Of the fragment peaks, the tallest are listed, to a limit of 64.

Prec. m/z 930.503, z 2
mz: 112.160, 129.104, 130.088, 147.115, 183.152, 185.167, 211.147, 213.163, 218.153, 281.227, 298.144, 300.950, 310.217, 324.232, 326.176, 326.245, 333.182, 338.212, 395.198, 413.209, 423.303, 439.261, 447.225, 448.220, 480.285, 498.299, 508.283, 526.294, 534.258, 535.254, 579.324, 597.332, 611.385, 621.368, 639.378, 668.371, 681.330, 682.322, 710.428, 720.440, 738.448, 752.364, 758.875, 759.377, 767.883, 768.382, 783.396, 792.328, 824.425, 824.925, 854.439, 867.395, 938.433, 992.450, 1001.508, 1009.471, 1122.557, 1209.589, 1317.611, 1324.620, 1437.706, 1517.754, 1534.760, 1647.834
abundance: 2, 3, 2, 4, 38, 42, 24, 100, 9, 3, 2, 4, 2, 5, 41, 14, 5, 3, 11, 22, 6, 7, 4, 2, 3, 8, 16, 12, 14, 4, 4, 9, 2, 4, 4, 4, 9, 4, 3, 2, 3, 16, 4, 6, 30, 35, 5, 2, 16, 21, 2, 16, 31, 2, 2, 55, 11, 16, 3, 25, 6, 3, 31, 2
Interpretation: LVLPIDSLAADAFSNDAK
Match probability: 0.50
Alternatives: LVLPIDSIAADAFSNDAK, 0.50
Neutral mass: 1858.991 Da
Fragment annotation (best match): 129.104 (y(1)-18), 130.088 (y(1)-17), 147.115 (y(1)), 183.152 (int. LP-28), 185.167 (a(2)), 211.147 (int. LP), 213.163 (b(2)), 218.153 (y(2)), 310.217 (int. VLP), 324.232 (int. LPI), 326.176 (int. PID), 326.245 (b(3)), 333.182 (y(3)), 413.209 (int. PIDS), 423.303 (b(4)), 439.261 (int. LPID), 447.225 (y(4)), 526.294 (int. PIDSL), 534.258 (y(5)), 597.332 (int. PIDSLA), 681.330 (y(6)), 720.440 (b(7)-18), 738.448 (b(7)), 752.364 (y(7)), 758.875 (y(15)-18(2+)), 759.377 (y(15)-18(2+) iso1), 767.883 (y(15)(2+)), 768.382 (y(15)(2+) iso1), 824.425 (y(16)(2+)), 824.925 (y(16)(2+) iso1), 867.395 (y(8)), 938.433 (y(9)), 992.450 (y(10)-17), 1009.471 (y(10)), 1122.557 (y(11)), 1209.589 (y(12)), 1324.620 (y(13)), 1437.706 (y(14)), 1534.760 (y(15)), 1647.834 (y(16))

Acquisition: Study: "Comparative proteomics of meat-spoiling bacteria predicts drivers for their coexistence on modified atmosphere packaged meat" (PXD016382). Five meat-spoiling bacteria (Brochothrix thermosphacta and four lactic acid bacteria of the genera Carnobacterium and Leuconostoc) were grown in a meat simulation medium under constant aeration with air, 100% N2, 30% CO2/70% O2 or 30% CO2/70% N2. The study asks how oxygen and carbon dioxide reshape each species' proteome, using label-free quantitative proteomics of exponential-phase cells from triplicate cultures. The sample: material: bacterial cells; medium: meat simulation medium; time: exponential growth phase. The protease here was trypsin. MS/MS on Q Exactive HF-X, fragmentation by HCD.